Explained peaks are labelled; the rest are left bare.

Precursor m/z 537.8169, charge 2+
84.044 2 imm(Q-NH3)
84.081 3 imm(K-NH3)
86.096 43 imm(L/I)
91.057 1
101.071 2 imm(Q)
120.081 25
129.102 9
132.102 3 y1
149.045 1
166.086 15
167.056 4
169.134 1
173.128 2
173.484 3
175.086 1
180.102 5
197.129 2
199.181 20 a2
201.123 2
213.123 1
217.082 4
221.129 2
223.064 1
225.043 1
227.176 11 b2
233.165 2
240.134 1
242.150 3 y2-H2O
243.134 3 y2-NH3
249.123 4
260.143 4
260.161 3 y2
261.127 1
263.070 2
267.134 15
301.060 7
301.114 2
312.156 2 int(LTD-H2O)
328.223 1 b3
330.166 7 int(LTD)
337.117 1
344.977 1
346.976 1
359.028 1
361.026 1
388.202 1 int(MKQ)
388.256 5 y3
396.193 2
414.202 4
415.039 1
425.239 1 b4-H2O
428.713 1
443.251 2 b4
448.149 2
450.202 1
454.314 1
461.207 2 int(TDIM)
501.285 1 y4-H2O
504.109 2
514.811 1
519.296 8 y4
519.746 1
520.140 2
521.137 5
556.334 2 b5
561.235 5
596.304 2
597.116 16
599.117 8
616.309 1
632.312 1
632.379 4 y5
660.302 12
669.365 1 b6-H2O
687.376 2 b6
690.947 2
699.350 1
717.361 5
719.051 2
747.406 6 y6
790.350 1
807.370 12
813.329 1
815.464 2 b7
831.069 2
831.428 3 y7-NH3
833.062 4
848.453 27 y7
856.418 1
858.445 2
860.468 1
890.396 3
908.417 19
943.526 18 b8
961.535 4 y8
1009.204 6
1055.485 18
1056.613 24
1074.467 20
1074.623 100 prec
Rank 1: LLTDIMKQL
Confidence: near certain
Modified residues: none
Elemental formula: C48H87N11O14S
Mass error: +3.5 ppm
Bond coverage: 8 of 8
Protein: Zinc finger FYVE domain-containing protein 26 (ZFYVE26, Q68DK2)
Residues: 1974-1982
Species: Homo sapiens
Observed mass: 1073.619 Da

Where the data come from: Derived from Homo sapiens. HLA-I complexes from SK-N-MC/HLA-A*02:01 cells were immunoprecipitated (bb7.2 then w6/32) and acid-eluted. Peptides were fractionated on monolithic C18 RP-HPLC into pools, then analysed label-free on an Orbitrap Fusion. The sample: run type: fraction series; strain: SK-N-MC expressing HLA-A*02:01; material: cells; health: Ewing sarcoma; treatment: untreated; extract: HLA class I peptides (bb7.2 immunoprecipitation); fraction: 2. The samples were not digested with a protease. Instrument of acquisition: Orbitrap Fusion.